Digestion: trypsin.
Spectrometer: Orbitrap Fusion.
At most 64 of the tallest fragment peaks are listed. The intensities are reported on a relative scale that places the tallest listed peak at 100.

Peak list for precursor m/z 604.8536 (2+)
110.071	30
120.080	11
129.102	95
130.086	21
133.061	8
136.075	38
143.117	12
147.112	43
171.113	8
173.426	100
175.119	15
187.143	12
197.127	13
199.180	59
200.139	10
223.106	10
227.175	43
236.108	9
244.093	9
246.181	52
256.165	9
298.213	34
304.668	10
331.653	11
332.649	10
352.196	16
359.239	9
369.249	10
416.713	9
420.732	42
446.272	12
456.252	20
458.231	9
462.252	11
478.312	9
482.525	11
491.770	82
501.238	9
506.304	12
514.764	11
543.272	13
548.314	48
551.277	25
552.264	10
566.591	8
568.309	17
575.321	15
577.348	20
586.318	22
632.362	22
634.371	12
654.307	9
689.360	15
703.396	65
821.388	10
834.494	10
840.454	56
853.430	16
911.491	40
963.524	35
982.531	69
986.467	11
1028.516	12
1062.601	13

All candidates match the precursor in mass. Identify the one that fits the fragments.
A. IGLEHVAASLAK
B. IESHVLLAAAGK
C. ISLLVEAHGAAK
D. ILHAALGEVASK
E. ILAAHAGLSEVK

Answer E: ILAAHAGLSEVK. The b and y ion matches total 4 for A, 3 for B, 3 for C, 9 for D and 22 for E.

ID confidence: firm, 99%
Explained peaks: y1 +K at 147.112; y2 +V at 246.181; y4 +SE at 462.252; y6 +GL at 632.362; y7 +A at 703.396; y7²⁺ at 352.196; y8 +H at 840.454; y8²⁺ at 420.732; y9 +A at 911.491; y9²⁺ at 456.252; y10 +A at 982.531; y10²⁺ at 491.770; y11²⁺ +L at 548.314; b2 +IL at 227.175; b3 +A at 298.213; b4 +A at 369.249; b5 +H at 506.304; b6 +A at 577.348; b7 +G at 634.371; b9 +LS at 834.494; b10 +E at 963.524; b11 +V at 1062.601; y1-H2O at 129.102; y1-NH3 at 130.086; a2 at 199.180; a5 at 478.312; int. GL-CO at 143.117; int. GL at 171.113; int. LAA at 256.165; H immonium at 110.071